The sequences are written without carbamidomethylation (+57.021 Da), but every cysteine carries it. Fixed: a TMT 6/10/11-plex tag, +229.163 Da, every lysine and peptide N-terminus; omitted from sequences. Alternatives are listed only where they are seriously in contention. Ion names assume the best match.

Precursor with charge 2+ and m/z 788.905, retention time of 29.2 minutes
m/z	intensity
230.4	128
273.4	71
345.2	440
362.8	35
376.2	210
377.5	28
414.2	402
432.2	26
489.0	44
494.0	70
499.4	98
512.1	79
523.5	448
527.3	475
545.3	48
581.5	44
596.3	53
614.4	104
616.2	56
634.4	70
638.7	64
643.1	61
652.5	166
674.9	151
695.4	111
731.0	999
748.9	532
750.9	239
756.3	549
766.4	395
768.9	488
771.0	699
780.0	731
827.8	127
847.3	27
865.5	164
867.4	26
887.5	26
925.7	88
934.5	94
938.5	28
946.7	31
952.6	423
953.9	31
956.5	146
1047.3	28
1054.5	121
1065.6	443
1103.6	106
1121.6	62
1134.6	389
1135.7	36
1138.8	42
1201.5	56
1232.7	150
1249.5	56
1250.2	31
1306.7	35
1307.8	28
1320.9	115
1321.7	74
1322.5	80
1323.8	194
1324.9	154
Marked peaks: y1 = 376.2 | y2 = 523.5 | y3 = 652.5 | y4 = 766.4 | y5 = 865.5 | y6 = 952.6 | y7 = 1065.6 | y8 = 1232.7 | b1 = 345.2 | b2 = 512.1 | b7 = 1054.5 | b8 = 1201.5 | y3-18 = 634.4 | y6-18 = 934.5 | y8-98 = 1134.6 | b2-98 = 414.2 | b3-98 = 527.3 | b4-98 = 614.4 | b7-98 = 956.5 | b8-98 = 1103.6 | parent-18^2 = 780.0 | y8-98+i = 1135.7
Putative IDs:
- DS(ph)LSVNEFK 0.70
- DSLS(ph)VNEFK 0.25
These differ only in where the modification sits.
Species: Homo sapiens

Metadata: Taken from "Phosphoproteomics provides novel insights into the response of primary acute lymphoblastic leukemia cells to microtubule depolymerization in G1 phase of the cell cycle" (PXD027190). Source species: Homo sapiens. Conditions of this sample: strain: ALL-5 primary acute lymphoblastic leukemia cells; material: cells (G1 phase, elutriated); health: acute lymphoblastic leukemia; medium: Iscove's Modified Dulbecco's Medium with supplements; extract: phosphopeptide enriched (TiO2 and Fe-NTA). The proteins underwent trypsin digestion. For these measurements the instrument was Orbitrap Fusion Lumos. Low-resolution MS/MS; allow 0.5 m/z on fragment masses.